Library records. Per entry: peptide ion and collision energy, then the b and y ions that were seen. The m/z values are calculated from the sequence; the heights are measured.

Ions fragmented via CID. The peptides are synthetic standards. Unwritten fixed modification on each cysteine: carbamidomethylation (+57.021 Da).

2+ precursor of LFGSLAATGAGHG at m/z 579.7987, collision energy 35
- 570.263 = 999 = y_7
- 898.438 = 899 = y_11
- 641.300 = 759 = y_8
- 499.226 = 629 = y_6
- 754.384 = 250 = y_9
- 518.297 = 230 = b_5
- 660.372 = 220 = b_7
- 261.160 = 200 = b_2
- 523.257 = 120 = y_12++
- 841.416 = 100 = y_10
- 405.213 = 80 = b_4
- 589.334 = 70 = b_6
- 318.181 = 60 = b_3
- 449.723 = 50 = y_11++
- 1045.506 = 50 = y_12
- 377.696 = 30 = y_9++
- 542.283 = 30 = b_12++
- 761.419 = 10 = b_8

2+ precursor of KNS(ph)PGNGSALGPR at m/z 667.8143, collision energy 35
- 925.485 = 999 = y_10
- 657.368 = 130 = y_7
- 410.144 = 100 = b_3
- 546.745 = 90 = y_11++
- 243.145 = 80 = b_2
- 329.193 = 80 = y_3
- 603.767 = 80 = y_12++
- 463.246 = 60 = y_10++
- 600.346 = 60 = y_6
- 771.411 = 60 = y_8
- 442.277 = 50 = y_4
- 513.314 = 50 = y_5
- 564.218 = 50 = b_5
- 1092.483 = 50 = y_11
- 678.261 = 40 = b_6
- 1006.435 = 40 = b_10
- 1206.526 = 40 = y_12
- 507.196 = 30 = b_4
- 828.432 = 30 = y_9
- 580.758 = 20 = b_12++
- 893.351 = 20 = b_9
- 1063.457 = 20 = b_11
- 272.172 = 10 = y_2
- 411.661 = 10 = b_8++
- 532.232 = 10 = b_11++
- 1160.510 = 10 = b_12

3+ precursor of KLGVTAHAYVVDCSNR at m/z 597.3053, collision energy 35
- 831.407 = 999 = y_15++
- 520.798 = 705 = b_10++
- 750.320 = 646 = y_6
- 774.865 = 607 = y_14++
- 570.361 = 450 = b_6
- 651.252 = 431 = y_5
- 471.264 = 313 = b_9++
- 849.388 = 313 = y_7
- 389.732 = 294 = b_8++
- 627.846 = 274 = b_12++
- 506.729 = 255 = y_8++
- 536.225 = 235 = y_4
- 751.377 = 235 = b_14++
- 354.214 = 215 = b_7++
- 326.129 = 157 = y_5++
- 1012.452 = 157 = y_8
- 707.420 = 118 = b_7
- 778.457 = 98 = b_8
- 1083.489 = 98 = y_9
- 376.194 = 78 = y_3
- 696.820 = 59 = y_12++
- 242.186 = 39 = b_2
- 375.664 = 39 = y_6++
- 398.276 = 39 = b_4
- 425.198 = 39 = y_7++
- 499.324 = 39 = b_5
- 542.248 = 39 = y_9++
- 610.777 = 39 = y_10++
- 746.354 = 39 = y_13++
- 941.520 = 39 = b_9
- 1040.589 = 39 = b_10
- 808.398 = 20 = b_15++

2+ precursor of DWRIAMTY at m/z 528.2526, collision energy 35
- 874.424 = 999 = b_7
- 773.376 = 939 = b_6
- 283.129 = 699 = y_2
- 642.336 = 659 = b_5
- 437.716 = 559 = b_7++
- 414.169 = 470 = y_3
- 182.081 = 460 = y_1
- 458.215 = 230 = b_3
- 598.291 = 200 = y_5
- 571.299 = 150 = b_4
- 754.392 = 150 = y_6
- 387.192 = 90 = b_6++
- 485.206 = 90 = y_4
- 302.114 = 70 = b_2
- 470.739 = 60 = y_7++

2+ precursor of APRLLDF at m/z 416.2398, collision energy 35
- 666.393 = 999 = b_6
- 551.366 = 699 = b_5
- 166.086 = 509 = y_1
- 281.113 = 509 = y_2
- 333.700 = 440 = b_6++
- 380.721 = 170 = y_6++
- 325.198 = 60 = b_3
- 438.282 = 50 = b_4
- 663.382 = 50 = y_5
- 507.281 = 30 = y_4
- 760.435 = 20 = y_6
- 169.097 = 10 = b_2

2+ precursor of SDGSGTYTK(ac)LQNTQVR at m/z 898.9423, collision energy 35
- 745.395 = 999 = y_6
- 858.479 = 929 = y_7
- 1129.632 = 819 = y_9
- 617.337 = 649 = y_5
- 1028.585 = 500 = y_8
- 1292.696 = 400 = y_10
- 503.294 = 300 = y_4
- 797.913 = 270 = y_14++
- 1180.548 = 270 = b_11
- 1052.490 = 260 = b_10
- 939.405 = 160 = b_9
- 1294.591 = 160 = b_12
- 402.246 = 150 = y_3
- 1622.766 = 140 = b_15
- 769.300 = 100 = b_8
- 668.252 = 90 = b_7
- 1395.639 = 80 = b_13
- 1393.743 = 70 = y_11
- 1523.697 = 70 = b_14
- 274.187 = 60 = y_2
- 725.886 = 60 = y_12++
- 1450.765 = 50 = y_12
- 505.189 = 40 = b_6
- 697.375 = 30 = y_11++
- 646.852 = 20 = y_10++
- 855.426 = 20 = y_15++
- 347.120 = 10 = b_4
- 470.206 = 10 = b_9++
- 698.323 = 10 = b_13++

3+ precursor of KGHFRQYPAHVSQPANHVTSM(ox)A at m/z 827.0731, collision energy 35
- 768.895 = 999 = b_13++
- 1028.025 = 814 = b_18++
- 661.297 = 777 = y_6
- 943.430 = 407 = y_9
- 611.815 = 358 = b_10++
- 909.961 = 247 = b_16++
- 978.490 = 234 = b_17++
- 1158.521 = 234 = y_11
- 1078.548 = 185 = b_19++
- 704.865 = 160 = b_12++
- 917.474 = 111 = b_7
- 852.940 = 86 = b_15++
- 1014.527 = 86 = b_8
- 1122.064 = 86 = b_20++
- 781.873 = 74 = y_15++
- 1085.564 = 74 = b_9
- 1257.589 = 74 = y_12
- 425.170 = 62 = y_4
- 754.411 = 62 = b_6
- 543.286 = 49 = b_9++
- 697.828 = 49 = y_13++
- 775.340 = 49 = y_7
- 324.122 = 37 = y_3
- 524.238 = 37 = y_5
- 629.298 = 37 = y_12++
- 846.377 = 37 = y_8
- 1005.484 = 37 = y_18++
- 1071.489 = 37 = y_10
- 1147.548 = 37 = y_20++
- 1176.059 = 37 = y_21++
- 1222.623 = 37 = b_10
- 237.090 = 25 = y_2
- 459.241 = 25 = b_7++
- 626.352 = 25 = b_5
- 927.434 = 25 = y_17++
- 507.767 = 12 = b_8++
- 536.248 = 12 = y_10++
- 863.404 = 12 = y_16++
- 1195.582 = 12 = b_21++
- 1394.648 = 12 = y_13